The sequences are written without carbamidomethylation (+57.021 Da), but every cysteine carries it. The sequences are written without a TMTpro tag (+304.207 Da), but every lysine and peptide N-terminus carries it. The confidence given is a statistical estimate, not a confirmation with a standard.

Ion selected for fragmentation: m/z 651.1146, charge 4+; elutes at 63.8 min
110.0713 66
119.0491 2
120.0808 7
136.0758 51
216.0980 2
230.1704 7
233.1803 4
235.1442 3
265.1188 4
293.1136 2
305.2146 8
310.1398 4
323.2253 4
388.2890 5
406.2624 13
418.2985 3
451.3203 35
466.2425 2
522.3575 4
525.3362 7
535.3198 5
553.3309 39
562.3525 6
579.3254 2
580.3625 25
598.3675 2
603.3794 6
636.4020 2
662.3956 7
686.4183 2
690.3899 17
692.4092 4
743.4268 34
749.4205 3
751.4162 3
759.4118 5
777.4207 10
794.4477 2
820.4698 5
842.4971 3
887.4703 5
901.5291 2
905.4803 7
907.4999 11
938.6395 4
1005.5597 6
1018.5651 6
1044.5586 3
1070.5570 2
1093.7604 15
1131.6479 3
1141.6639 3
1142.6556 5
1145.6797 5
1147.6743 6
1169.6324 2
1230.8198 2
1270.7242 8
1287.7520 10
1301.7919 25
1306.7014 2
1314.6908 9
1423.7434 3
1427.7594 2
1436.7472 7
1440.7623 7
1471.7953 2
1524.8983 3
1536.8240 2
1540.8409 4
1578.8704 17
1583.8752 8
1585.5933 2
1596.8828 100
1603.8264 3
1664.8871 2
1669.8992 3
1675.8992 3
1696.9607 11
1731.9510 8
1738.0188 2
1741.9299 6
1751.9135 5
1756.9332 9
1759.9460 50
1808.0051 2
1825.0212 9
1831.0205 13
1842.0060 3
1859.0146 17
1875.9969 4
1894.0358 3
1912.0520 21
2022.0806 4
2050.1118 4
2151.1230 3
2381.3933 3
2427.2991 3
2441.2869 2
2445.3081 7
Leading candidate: TFHSQLLRPPDYVYEK
Assignment confidence: very high
Modifications: only the fixed ones; Elemental formula: C109[13C]14H187N25[15N]4O32; Error: +1.7 ppm; Explained intensity: 74%; Backbone bonds with an ion: 13 of 15; From protein: Transmembrane protein 132B (Tmem132b, A0A0G2K3D9); Position in protein: 992-1007; Protein's organism: Rattus norvegicus; Precursor neutral mass: 2600.429 Da; Order not fixed by the main ion series: P9-D11
Interpreted peaks:
451.3203	y1
580.3625	y2
743.4268	y3
842.4971	y4
1005.5597	y5
1314.6908	y8
1583.8752	y10
1696.9607	y11
1825.0212	y12
1912.0520	y13
406.2624	b1
553.3309	b2
690.3899	b3
777.4207	b4
905.4803	b5
1018.5651	b6
1131.6479	b7
1287.7520	b8
1596.8828	b11
1759.9460	b12
1859.0146	b13
2022.0806	b14
2151.1230	b15
562.3525	y2-H2O
1808.0051	y12-NH3
1894.0358	y13-H2O
535.3198	b2-H2O
759.4118	b4-H2O
887.4703	b5-H2O
1270.7242	b8-NH3
1578.8704	b11-H2O
1741.9299	b12-H2O
525.3362	a2
662.3956	a3
1731.9510	a12
1831.0205	a13
216.0980	internal SQ
265.1188	internal YE-CO
293.1136	internal YE
310.1398	internal PPD
466.2425	internal HSQL
110.0713	imm H
120.0808	imm F
136.0758	imm Y
305.2146	whole tag

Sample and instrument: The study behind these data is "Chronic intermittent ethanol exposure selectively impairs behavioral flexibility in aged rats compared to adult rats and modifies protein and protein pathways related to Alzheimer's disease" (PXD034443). This one is from Rattus norvegicus. Sample details: material: hippocampus; time: young adult (8 weeks old at start); tmt mix: ethanol gavage and water gavage rats; fraction: 11. The peptides come from proteins digested with trypsin. The instrument used was Q Exactive HF.